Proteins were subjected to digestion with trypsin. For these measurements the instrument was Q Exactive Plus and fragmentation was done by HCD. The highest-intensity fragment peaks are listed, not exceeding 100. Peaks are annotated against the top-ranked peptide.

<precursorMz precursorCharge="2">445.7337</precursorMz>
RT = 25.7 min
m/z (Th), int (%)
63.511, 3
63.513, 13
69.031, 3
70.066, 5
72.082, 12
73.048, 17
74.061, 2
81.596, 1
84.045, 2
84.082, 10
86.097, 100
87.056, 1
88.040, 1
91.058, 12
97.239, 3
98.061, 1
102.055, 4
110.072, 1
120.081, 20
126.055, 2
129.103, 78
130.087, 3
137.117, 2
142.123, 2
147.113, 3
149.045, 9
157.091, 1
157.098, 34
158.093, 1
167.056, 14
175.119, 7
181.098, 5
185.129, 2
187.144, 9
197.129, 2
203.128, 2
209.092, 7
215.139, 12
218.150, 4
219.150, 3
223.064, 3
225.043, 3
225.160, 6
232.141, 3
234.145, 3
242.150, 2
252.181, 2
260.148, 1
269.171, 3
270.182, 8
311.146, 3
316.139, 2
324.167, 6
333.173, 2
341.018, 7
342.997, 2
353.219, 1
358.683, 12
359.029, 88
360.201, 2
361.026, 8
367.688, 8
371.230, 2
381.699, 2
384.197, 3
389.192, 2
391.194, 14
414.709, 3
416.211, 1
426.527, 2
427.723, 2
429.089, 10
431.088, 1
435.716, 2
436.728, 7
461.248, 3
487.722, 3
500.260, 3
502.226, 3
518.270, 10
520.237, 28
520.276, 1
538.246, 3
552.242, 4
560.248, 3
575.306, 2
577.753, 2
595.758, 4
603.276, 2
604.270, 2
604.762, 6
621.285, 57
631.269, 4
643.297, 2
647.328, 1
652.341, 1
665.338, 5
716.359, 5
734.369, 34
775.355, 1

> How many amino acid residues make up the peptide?
Residues: 8.

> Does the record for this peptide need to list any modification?
No reportable modification.

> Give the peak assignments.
[(175.119, "y1 +R"), (391.194, "y3 +SE"), (520.237, "y4 +E"), (621.285, "y5 +T"), (311.146, "y5++"), (734.369, "y6 +L"), (367.688, "y6++"), (157.098, "b2 +GV"), (270.182, "b3 +L"), (371.230, "b4 +T"), (158.093, "y1-NH3"), (502.226, "y4-H2O"), (603.276, "y5-H2O"), (358.683, "y6-H2O++"), (353.219, "b4-H2O"), (129.103, "a2"), (436.728, "p-H2O++"), (187.144, "LT-CO internal"), (197.129, "LT-H2O internal"), (215.139, "LT internal"), (72.082, "imm. V"), (74.061, "imm. T"), (84.045, "imm. E-H2O"), (86.097, "imm. L/I"), (102.055, "imm. E")]

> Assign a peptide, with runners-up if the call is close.
GVLTESER
Estimated confidence: near certain
Competing matches: none in contention

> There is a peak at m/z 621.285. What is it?
The ion observed at m/z 621.285 is y5. It represents the last 5 residues (TESER), charge 1+.